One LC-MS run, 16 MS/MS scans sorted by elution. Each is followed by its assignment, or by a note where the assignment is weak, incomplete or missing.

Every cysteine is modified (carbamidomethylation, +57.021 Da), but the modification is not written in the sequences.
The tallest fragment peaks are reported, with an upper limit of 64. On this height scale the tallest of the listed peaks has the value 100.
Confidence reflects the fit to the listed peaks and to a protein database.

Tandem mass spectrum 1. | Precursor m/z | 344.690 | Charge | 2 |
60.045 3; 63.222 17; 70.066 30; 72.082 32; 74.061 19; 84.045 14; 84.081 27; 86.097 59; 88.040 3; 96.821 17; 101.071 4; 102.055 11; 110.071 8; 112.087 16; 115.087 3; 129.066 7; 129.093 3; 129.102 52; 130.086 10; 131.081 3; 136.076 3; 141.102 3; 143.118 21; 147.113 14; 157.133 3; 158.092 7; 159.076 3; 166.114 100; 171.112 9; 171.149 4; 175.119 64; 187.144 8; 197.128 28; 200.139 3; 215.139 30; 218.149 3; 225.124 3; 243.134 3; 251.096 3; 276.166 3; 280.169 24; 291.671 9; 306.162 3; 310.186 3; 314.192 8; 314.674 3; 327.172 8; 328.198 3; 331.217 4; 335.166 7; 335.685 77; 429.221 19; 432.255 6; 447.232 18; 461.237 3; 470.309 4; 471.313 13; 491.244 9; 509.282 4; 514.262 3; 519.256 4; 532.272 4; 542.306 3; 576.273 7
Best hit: no peptide assigned
Observed mass: 687.365 Da

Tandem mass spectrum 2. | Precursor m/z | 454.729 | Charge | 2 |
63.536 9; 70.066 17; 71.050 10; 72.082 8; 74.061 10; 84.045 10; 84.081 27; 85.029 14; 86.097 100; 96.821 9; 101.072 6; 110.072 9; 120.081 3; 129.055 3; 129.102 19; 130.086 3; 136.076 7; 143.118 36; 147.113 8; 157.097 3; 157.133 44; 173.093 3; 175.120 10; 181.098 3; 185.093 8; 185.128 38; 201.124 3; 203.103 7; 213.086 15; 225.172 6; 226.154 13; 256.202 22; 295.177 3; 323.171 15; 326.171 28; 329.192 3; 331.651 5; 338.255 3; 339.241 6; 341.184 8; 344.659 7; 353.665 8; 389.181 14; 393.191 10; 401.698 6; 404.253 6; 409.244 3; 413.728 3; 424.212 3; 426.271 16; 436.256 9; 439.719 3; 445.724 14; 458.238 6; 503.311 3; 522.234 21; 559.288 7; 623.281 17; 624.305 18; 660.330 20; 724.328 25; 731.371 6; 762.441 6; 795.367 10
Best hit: not identified
Observed mass: 907.443 Da

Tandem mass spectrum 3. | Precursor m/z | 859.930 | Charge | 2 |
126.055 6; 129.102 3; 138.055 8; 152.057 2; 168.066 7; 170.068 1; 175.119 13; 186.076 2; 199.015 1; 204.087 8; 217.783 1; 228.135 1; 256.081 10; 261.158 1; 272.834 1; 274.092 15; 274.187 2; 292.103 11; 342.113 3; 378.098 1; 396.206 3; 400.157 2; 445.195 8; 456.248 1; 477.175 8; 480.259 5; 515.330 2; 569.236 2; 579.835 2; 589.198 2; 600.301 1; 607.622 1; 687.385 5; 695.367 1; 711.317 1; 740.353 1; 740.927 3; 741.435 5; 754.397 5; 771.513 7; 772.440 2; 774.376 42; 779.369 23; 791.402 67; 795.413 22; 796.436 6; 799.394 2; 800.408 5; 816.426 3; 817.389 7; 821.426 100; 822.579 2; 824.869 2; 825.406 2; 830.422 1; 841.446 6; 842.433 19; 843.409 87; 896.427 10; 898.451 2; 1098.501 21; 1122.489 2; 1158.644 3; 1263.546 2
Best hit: not identified
Observed mass: 1717.845 Da

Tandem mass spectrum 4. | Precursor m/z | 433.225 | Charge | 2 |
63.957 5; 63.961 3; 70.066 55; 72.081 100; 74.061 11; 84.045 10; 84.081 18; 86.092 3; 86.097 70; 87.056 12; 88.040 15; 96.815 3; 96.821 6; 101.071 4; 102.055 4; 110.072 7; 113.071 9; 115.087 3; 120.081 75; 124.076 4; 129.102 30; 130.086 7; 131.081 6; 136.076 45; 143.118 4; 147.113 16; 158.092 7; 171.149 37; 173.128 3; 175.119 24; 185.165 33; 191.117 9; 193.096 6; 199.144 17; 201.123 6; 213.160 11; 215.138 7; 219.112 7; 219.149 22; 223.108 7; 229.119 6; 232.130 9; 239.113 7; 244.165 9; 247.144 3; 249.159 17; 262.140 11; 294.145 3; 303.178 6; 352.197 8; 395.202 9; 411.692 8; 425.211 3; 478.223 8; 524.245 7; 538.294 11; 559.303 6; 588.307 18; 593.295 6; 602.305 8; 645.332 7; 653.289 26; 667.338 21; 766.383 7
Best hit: VLEEYGR
Estimated confidence: 0.80
Close rivals: -
Observed mass: 864.435 Da
Assignments: imm V = 72.081; imm E-18 = 84.045; imm L/I = 86.097; imm E = 102.055; imm Y = 136.076; y1-17 = 158.092; y1 = 175.119; a2 = 185.165; b2 = 213.160; y3 = 395.202; y4 = 524.245; y5 = 653.289

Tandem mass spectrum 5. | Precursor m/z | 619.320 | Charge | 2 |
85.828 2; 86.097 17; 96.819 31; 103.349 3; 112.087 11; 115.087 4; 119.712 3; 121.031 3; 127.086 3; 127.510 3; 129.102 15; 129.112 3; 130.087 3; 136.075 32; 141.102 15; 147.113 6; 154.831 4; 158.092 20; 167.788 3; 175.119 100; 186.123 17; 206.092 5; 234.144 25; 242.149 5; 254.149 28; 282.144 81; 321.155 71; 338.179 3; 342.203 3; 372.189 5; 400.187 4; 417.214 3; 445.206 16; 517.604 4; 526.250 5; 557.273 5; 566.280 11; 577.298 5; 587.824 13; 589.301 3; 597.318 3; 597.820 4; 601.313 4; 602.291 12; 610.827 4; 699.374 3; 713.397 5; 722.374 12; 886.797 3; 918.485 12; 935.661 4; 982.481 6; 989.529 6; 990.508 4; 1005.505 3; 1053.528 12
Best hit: none found
Observed mass: 1236.625 Da

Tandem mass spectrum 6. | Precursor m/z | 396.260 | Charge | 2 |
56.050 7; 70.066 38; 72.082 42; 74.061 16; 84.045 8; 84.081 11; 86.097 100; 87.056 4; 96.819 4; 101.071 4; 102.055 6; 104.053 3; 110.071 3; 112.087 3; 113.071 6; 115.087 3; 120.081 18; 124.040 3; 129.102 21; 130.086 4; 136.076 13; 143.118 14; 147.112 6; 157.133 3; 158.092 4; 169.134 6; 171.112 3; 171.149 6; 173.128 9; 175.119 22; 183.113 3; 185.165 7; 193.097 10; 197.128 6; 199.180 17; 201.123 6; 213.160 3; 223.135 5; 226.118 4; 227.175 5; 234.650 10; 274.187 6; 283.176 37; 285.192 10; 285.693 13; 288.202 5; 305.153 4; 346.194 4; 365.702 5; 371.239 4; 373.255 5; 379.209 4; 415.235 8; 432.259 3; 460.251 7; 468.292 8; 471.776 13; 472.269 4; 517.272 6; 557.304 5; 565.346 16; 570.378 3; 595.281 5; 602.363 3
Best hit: ILPPPVR
Estimated confidence: 0.65
Close rivals: -
Observed mass: 790.505 Da
Assignments: imm P = 70.066; imm V = 72.082; imm L/I = 86.097; imm R-17 = 112.087; y1-17 = 158.092; int PV-28 = 169.134; y1 = 175.119; int PV = 197.128; a2 = 199.180; b2 = 227.175; y4^2+ = 234.650; y2 = 274.187; y5^2+ = 283.176; y3 = 371.239; y4 = 468.292; y5 = 565.346

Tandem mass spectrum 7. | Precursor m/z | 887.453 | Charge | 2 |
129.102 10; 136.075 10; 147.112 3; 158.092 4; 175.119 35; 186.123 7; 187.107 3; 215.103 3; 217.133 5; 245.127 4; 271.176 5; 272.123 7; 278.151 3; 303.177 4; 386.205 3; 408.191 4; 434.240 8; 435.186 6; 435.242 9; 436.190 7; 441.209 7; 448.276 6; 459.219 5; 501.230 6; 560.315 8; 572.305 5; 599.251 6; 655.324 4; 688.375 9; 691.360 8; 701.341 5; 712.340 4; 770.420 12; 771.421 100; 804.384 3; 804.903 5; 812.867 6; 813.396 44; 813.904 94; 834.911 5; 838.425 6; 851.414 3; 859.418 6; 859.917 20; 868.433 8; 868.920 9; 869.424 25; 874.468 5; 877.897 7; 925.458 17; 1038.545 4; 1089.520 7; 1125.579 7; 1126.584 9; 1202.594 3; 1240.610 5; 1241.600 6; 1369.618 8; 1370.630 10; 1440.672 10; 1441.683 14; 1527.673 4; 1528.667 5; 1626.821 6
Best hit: unassigned
Observed mass: 1772.891 Da

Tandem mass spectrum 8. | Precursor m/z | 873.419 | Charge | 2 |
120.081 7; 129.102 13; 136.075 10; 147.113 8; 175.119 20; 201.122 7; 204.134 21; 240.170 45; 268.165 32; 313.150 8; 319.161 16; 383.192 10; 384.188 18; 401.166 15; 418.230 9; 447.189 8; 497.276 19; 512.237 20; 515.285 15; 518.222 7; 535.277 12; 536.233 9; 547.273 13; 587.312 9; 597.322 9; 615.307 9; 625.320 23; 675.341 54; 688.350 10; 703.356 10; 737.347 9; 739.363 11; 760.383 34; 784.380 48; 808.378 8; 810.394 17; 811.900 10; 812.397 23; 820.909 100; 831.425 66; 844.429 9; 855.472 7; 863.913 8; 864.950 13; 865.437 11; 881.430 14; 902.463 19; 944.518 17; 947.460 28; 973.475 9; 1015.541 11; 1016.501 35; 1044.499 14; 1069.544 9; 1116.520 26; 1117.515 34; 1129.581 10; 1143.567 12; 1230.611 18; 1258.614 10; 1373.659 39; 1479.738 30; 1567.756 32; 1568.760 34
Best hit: unidentified
Observed mass: 1744.823 Da

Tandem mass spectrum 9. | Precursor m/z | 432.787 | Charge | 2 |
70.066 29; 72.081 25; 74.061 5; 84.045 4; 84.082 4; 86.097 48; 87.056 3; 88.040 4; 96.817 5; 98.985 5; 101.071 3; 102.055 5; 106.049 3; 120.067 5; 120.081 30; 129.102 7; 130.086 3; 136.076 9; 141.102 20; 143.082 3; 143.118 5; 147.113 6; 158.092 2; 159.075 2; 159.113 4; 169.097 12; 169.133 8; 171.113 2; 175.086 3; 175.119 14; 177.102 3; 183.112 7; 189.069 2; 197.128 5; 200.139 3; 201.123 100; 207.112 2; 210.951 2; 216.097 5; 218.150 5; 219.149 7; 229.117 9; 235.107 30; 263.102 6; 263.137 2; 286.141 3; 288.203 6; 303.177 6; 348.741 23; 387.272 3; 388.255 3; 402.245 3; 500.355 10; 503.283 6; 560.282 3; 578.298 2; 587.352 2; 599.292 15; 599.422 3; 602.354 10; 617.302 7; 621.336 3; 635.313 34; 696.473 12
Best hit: unassigned
Observed mass: 863.559 Da

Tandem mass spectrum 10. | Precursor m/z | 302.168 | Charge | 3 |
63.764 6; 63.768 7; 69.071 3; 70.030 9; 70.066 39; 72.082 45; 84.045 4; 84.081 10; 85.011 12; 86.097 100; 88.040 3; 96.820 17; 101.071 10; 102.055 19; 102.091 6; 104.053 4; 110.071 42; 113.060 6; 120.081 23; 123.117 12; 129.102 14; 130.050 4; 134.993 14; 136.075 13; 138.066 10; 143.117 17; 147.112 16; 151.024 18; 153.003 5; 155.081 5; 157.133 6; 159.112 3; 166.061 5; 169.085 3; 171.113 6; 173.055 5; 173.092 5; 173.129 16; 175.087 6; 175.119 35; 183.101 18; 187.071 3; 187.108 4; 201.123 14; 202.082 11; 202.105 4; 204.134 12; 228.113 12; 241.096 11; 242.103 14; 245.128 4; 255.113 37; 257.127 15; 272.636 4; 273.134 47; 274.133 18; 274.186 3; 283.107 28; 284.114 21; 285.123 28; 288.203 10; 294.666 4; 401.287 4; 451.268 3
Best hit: not identified
Observed mass: 903.482 Da

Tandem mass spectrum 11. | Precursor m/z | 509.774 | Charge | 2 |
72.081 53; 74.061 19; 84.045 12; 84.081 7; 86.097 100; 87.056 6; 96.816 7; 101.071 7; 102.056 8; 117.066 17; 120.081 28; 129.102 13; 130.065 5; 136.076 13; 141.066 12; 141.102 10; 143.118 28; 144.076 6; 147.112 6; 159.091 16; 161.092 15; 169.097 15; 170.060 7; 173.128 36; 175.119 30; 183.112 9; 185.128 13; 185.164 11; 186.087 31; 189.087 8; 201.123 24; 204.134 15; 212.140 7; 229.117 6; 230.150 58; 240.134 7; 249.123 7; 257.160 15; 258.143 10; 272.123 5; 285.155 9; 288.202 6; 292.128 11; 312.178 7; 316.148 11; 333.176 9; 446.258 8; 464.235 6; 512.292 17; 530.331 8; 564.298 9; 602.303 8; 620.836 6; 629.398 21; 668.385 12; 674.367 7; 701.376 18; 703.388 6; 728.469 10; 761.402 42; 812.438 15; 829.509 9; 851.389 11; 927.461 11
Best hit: no peptide assigned
Observed mass: 1017.533 Da
Seems to contain ions of: GGAVLSLDGSGVSLHR [z=3] - y1 = 175.119; b3 = 186.087; b4 = 285.155; y2 = 312.178; y4 = 512.292; y6 = 668.385; y8 = 812.438; y9 = 927.461

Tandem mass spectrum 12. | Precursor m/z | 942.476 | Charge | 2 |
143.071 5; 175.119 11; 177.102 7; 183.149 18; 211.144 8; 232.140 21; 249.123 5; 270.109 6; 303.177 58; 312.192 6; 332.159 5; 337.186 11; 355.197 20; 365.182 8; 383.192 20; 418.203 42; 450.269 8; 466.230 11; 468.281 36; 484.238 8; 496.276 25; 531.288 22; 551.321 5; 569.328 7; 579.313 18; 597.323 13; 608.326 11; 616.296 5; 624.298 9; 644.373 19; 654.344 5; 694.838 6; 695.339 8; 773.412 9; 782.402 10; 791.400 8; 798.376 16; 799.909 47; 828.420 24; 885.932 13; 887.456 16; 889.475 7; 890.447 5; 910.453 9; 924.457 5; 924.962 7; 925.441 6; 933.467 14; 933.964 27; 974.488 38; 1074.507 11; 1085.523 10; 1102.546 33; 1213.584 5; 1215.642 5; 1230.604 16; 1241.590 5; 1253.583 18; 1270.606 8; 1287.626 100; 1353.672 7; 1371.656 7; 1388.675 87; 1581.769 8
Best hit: no reliable match
Observed mass: 1882.937 Da

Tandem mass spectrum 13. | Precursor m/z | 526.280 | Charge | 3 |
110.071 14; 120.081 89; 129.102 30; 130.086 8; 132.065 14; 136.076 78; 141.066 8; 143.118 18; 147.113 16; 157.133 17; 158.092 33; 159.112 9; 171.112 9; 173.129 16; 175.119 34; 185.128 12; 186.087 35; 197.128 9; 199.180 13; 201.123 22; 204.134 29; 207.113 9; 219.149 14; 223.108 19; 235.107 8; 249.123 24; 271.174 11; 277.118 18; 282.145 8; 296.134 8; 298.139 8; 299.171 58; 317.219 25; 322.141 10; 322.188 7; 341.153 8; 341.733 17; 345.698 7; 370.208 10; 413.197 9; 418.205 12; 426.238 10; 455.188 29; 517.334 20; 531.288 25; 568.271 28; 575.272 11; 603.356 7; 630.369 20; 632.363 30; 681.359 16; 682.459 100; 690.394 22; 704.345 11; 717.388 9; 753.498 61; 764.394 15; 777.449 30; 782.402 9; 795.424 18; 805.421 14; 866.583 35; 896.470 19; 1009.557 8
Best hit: no reliable match
Observed mass: 1575.818 Da

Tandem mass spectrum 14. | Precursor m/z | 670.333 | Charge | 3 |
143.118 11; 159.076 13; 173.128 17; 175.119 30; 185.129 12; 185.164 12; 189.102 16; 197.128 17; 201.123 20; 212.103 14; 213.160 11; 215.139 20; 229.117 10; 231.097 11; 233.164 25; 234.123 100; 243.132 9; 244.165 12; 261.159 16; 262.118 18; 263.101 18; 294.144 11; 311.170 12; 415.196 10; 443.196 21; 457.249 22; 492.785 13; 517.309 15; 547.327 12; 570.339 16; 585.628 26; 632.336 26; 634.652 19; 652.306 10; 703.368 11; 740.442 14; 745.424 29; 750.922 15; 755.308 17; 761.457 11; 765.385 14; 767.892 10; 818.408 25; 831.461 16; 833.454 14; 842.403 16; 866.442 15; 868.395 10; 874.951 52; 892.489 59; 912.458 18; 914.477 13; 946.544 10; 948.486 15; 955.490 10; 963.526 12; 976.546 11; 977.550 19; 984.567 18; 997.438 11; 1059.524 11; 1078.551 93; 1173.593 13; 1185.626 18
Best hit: no peptide assigned
Observed mass: 2007.977 Da

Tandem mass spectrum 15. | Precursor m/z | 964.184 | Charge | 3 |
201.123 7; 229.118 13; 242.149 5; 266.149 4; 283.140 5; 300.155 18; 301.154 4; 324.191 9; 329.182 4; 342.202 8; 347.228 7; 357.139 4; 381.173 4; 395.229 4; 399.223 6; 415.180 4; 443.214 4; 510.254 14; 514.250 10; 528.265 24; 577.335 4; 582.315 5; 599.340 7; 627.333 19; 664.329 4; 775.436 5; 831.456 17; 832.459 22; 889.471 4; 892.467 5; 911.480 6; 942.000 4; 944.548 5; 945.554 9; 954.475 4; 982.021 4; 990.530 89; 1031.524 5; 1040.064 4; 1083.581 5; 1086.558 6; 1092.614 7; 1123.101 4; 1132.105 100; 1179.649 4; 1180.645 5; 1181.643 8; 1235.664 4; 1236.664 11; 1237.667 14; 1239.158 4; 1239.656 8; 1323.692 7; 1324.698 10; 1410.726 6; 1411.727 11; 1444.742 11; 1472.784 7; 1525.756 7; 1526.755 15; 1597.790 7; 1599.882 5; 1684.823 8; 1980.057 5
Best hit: none found
Observed mass: 2889.530 Da

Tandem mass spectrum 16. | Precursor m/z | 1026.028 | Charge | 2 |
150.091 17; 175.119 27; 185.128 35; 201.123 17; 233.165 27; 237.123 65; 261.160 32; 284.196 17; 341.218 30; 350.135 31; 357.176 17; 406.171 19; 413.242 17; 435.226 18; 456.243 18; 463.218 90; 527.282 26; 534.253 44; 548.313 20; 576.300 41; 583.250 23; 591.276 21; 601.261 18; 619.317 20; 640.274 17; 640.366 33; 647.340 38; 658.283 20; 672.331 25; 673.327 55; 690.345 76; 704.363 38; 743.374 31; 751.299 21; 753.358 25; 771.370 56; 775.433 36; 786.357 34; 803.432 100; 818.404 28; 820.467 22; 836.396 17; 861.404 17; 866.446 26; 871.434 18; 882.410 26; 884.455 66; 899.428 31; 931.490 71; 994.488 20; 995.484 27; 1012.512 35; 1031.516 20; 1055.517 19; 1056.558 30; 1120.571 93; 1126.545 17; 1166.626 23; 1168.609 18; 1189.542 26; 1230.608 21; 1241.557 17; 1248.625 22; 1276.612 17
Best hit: no confident match
Observed mass: 2050.041 Da

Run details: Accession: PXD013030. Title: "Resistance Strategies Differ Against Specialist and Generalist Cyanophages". Conditions of this sample: organism: Synechococcus; treatment: cyanophage infection. Digest: trypsin. Fragment spectra were generated by HCD and measured on Q Exactive.